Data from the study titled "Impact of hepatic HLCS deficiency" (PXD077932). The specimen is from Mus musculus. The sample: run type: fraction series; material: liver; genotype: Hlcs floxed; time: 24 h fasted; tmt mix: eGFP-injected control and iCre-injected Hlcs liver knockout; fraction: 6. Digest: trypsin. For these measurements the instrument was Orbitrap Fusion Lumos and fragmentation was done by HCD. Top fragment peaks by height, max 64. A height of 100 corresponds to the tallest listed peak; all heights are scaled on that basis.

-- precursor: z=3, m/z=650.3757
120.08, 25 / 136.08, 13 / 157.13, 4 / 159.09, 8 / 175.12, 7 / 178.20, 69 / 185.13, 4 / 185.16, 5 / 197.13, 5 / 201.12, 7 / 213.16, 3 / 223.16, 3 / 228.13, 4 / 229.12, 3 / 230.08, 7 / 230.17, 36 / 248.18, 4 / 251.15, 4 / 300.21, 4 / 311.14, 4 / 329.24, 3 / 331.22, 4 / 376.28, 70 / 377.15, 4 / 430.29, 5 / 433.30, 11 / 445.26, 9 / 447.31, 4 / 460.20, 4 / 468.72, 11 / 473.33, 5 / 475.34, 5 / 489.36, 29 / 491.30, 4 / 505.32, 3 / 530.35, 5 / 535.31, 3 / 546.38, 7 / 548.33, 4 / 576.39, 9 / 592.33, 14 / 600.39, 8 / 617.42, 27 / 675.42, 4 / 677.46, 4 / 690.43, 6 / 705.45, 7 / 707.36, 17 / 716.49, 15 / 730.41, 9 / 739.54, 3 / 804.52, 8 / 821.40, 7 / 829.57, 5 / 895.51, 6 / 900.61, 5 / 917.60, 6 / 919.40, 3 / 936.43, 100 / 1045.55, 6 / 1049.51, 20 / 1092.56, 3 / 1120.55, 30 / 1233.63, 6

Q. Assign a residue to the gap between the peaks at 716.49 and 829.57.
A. The residue mass of leucine or isoleucine (L/I) is 113.08, which matches the gap of 113.08.

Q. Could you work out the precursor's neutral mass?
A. That works out to 1948.105 Da: (m/z − 1.00728) × 3.

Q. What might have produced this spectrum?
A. (tmt)-TNFDNDIALVQLK(tmt), 99%

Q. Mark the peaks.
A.
120.08 imm(F)
157.13 IA-28 internal
185.13 IA internal
185.16 LV-28 internal
201.12 DI-28 internal
213.16 LV internal
228.13 VQ internal
229.12 DI internal
230.08 DN internal
230.17 whole tag
331.22 b1
376.28 y1
377.15 NFD internal
445.26 b2
489.36 y2
592.33 b3
600.39 y3-17
617.42 y3
707.36 b4
716.49 y4
821.40 b5
829.57 y5
900.61 y6
919.40 b6-17
936.43 b6
1049.51 b7
1092.56 a8
1120.55 b8
1233.63 b9

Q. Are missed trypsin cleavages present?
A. Missed cleavages: none.

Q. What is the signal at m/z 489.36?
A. m/z 489.36, ion y2, the last 2 residues (LK), charge 1+.

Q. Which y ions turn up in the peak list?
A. y1, y2, y3, y4, y5 and y6.

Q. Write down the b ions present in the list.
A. b1, b2, b3, b4, b5, b6, b7, b8 and b9.